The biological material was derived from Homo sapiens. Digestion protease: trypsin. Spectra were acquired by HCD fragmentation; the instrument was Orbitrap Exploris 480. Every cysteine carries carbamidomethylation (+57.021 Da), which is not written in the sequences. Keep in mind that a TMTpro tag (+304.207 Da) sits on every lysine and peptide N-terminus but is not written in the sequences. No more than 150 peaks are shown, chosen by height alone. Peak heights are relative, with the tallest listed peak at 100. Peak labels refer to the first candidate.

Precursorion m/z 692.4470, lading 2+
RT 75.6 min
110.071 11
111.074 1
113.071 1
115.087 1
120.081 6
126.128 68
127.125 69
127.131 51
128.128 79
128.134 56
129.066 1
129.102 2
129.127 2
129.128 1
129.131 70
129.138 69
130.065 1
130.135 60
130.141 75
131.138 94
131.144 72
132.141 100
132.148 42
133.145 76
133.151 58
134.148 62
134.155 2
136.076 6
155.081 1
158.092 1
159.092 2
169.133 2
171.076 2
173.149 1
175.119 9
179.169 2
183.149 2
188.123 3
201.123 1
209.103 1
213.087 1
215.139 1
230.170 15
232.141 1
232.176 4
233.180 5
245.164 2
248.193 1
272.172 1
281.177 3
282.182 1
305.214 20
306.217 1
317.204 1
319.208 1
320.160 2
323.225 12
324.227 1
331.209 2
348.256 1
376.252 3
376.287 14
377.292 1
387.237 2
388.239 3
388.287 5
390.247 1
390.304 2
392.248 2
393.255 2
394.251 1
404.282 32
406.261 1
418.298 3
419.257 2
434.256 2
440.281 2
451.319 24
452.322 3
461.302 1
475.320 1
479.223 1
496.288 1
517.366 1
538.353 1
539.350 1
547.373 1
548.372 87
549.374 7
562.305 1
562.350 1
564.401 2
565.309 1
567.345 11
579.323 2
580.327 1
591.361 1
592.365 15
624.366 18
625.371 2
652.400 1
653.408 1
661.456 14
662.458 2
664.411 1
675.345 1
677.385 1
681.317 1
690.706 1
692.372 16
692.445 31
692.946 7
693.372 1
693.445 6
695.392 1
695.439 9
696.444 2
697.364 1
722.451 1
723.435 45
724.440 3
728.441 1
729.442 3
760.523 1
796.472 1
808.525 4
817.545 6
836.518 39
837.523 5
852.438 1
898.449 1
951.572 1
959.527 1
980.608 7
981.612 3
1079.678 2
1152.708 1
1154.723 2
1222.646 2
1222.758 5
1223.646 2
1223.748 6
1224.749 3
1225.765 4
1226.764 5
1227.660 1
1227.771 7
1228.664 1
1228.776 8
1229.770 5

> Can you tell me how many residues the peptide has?
It has 7 residues.

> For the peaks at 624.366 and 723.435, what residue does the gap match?
Delta = 99.069; match: valine (V) (residue mass 99.068).

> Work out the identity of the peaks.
[(126.128, "reporter ion"), (127.125, "reporter ion"), (127.131, "reporter ion"), (128.128, "reporter ion"), (128.134, "reporter ion"), (129.127, "reporter ion"), (129.128, "reporter ion"), (129.131, "reporter ion"), (129.138, "reporter ion"), (130.135, "reporter ion"), (130.141, "reporter ion"), (131.138, "reporter ion"), (131.144, "reporter ion"), (132.141, "reporter ion"), (132.148, "reporter ion"), (133.145, "reporter ion"), (133.151, "reporter ion"), (134.148, "reporter ion"), (134.155, "reporter ion"), (136.076, "Imm-Y"), (305.214, "whole tag"), (306.217, "whole tag iso1"), (320.160, "int YGV"), (376.287, "a1"), (377.292, "a1 iso1"), (404.282, "b1"), (451.319, "y1"), (452.322, "y1 iso1"), (548.372, "y2"), (549.374, "y2 iso1"), (567.345, "b2"), (624.366, "b3"), (625.371, "b3 iso1"), (661.456, "y3"), (662.458, "y3 iso1"), (692.445, "parent++"), (692.946, "parent++ iso1"), (693.445, "parent++ iso2"), (695.439, "a4"), (696.444, "a4 iso1"), (723.435, "b4"), (724.440, "b4 iso1"), (760.523, "y4"), (808.525, "a5"), (817.545, "y5"), (836.518, "b5"), (837.523, "b5 iso1"), (980.608, "y6"), (981.612, "y6 iso1")]

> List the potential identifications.
VYGVIPK
ID confidence: 98%

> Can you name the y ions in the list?
y1, y2, y3, y4, y5 and y6.

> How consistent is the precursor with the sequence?
Theoretical m/z = 692.4464, thus error = +0.9 ppm.

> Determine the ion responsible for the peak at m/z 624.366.
The ion observed at m/z 624.366 is b3. It represents the first 3 residues (VYG), charge 1+.

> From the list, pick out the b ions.
b1, b2, b3, b4 and b5.